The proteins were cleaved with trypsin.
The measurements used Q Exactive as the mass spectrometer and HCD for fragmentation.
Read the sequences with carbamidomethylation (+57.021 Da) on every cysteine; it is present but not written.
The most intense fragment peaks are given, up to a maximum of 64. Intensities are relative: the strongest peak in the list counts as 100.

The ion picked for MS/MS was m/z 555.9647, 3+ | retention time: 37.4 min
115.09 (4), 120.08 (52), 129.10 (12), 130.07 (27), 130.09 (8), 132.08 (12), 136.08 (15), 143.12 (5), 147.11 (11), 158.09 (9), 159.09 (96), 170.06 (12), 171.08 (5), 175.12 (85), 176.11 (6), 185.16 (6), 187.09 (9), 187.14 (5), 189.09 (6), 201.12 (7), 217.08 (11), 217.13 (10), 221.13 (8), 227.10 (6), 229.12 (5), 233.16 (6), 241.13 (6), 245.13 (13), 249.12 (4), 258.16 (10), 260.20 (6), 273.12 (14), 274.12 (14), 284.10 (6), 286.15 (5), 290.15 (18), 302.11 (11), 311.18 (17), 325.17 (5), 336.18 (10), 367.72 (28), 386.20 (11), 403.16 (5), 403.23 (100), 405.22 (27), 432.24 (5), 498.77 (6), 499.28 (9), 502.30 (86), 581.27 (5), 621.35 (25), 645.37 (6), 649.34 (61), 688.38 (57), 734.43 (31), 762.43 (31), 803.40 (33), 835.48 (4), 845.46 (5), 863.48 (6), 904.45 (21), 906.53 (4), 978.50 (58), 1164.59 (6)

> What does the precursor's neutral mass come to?
Neutral mass: 1664.872 Da; formula: (m/z − 1.00728) × 3.

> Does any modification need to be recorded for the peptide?
No.

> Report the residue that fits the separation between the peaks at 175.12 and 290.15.
The match is aspartate (D): gap 115.03, residue mass 115.03.

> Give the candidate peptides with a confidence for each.
FTRPFITDWVLDR
Certainty: very high, 99%

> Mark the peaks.
120.08: Imm-F, 158.09: y1-NH3, 159.09: Imm-W, 175.12: y1, 189.09: TD-CO internal, 201.12: LD-CO internal, 217.08: TD internal, 217.13: PF-CO internal, 221.13: a2, 229.12: LD internal, 245.13: PF internal, 249.12: b2, 258.16: WV-CO internal, 273.12: y2-NH3, 274.12: DW-CO internal, 286.15: WV internal, 290.15: y2, 302.11: DW internal, 325.17: b5^2, 336.18: y5-NH3^2, 386.20: y3-NH3, 403.16: TDW internal, 403.23: y3, 405.22: b3, 432.24: b7^2, 502.30: y4, 621.35: a5, 649.34: b5, 688.38: y5, 734.43: a6, 762.43: b6, 803.40: y6, 835.48: a7, 845.46: b7-H2O, 863.48: b7, 904.45: y7, 978.50: b8, 1164.59: b9

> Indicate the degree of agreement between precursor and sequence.
Compared with the calculated m/z (555.9631), the error amounts to +2.9 ppm.

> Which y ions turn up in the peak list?
y1, y2, y3, y4, y5, y6 and y7.

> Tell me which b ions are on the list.
b2, b3, b5, b6, b7, b8 and b9.

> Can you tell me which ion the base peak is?
The ion at m/z 403.23 is y3, corresponding to the last 3 residues (LDR), charge 1+.